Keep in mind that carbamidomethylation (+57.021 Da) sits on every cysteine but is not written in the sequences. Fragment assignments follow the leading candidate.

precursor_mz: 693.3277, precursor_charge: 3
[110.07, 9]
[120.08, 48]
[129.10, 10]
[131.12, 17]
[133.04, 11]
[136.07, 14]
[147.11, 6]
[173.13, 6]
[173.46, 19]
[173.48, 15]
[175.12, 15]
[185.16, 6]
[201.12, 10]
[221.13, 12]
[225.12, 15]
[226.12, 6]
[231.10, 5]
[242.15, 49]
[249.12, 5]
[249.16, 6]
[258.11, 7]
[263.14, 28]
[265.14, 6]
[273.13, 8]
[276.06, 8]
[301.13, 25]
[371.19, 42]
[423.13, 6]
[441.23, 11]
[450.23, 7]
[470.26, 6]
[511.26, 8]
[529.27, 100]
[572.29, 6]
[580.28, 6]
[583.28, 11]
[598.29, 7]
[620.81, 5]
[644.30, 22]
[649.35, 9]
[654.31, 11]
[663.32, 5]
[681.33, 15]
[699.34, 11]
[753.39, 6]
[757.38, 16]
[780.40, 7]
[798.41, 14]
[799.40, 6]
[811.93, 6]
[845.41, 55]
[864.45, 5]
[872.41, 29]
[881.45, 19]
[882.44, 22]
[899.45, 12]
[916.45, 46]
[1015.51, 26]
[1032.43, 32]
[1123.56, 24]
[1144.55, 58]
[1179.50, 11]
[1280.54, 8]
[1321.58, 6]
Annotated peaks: 110.07 = Imm-H | 120.08 = Imm-F | 133.04 = Imm-C(cam) | 136.07 = Imm-Y | 173.13 = int IS-CO | 175.12 = y1 | 201.12 = int IS | 221.13 = int TF-CO | 226.12 = int PQ | 249.12 = int TF | 258.11 = int QE | 265.14 = y4^2+ | 273.13 = a2 | 276.06 = int CD | 301.13 = b2 | 423.13 = int FCD | 441.23 = b8-H2O^2+ | 450.23 = b8^2+ | 511.26 = b4 | 529.27 = y4 | 580.28 = b5-H2O | 598.29 = b5 | 644.30 = y5 | 681.33 = b6-H2O | 699.34 = b6 | 757.38 = y6 | 780.40 = b7-H2O | 798.41 = b7 | 872.41 = y7 | 881.45 = b8-H2O | 899.45 = b8 | 1032.43 = y8 | 1179.50 = y9 | 1280.54 = y10 | 1321.58 = b11
Peptide: HYPISTVTFCDIDPQER
Conf.: very strong
Lower-ranked matches: none
Mods: only the fixed ones | Mass error: +1.8 ppm | Bond coverage: 12 of 16 | Measured neutral mass: 2076.961 Da

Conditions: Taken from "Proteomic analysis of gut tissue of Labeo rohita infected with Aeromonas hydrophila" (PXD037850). Sample source (organism): Labeo rohita. Proteolysis was carried out with trypsin. How were the spectra acquired? On Orbitrap Fusion, using HCD.